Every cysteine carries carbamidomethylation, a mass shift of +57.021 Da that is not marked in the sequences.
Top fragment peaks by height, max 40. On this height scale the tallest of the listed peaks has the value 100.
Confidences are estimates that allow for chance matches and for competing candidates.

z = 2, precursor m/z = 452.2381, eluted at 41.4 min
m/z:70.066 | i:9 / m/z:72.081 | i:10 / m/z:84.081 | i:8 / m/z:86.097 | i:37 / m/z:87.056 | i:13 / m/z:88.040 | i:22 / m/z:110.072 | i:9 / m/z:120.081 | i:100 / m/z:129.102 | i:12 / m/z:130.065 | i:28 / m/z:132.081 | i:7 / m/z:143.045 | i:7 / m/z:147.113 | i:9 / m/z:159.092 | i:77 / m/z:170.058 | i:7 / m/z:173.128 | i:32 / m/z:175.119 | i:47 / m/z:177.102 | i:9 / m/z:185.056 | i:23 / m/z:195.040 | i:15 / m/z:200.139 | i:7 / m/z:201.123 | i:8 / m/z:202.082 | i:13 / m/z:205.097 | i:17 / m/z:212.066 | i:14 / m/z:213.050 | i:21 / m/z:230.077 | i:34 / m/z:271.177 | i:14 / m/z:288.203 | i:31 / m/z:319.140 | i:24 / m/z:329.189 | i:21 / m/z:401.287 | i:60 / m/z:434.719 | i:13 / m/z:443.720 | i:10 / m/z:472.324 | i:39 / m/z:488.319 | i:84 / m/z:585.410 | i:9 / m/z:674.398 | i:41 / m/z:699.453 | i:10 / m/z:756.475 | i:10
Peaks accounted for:
y(1) 175.119
y(2) 288.203
y(3) 401.287
y(4) 488.319
y(5) 674.398
b(2) 230.077
y(2)-NH3 271.177
y(5)-NH3^2+ 329.189
b(2)-H2O 212.066
b(2)-NH3 213.050
a(1) 88.040
a(2) 202.082
p-NH3^2+ 443.720
internal-SI-CO 173.128
internal-SI 201.123
imm. L/I 86.097
imm. N 87.056
imm. W 159.092
Assignment: DNWSIIR 0.99
Error: +0.7 ppm | Explained intensity: 60% | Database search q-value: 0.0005 | Protein: Peroxisomal multifunctional enzyme type 2 (PSYICH_LOCUS8535, A0A9P0GF57) | Measured neutral mass: 902.462 Da | Residues whose order the peaks leave open: D1-N2

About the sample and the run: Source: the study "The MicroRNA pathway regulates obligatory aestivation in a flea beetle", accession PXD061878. Sample source (organism): Psylliodes chrysocephalus. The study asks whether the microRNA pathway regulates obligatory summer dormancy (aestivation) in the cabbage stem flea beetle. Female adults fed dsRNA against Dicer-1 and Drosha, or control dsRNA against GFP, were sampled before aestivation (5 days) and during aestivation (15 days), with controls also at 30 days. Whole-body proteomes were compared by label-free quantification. Conditions of this sample: material: whole body, adult females (pool of 4). The digestion used trypsin. Spectra from Q Exactive, fragmentation method HCD.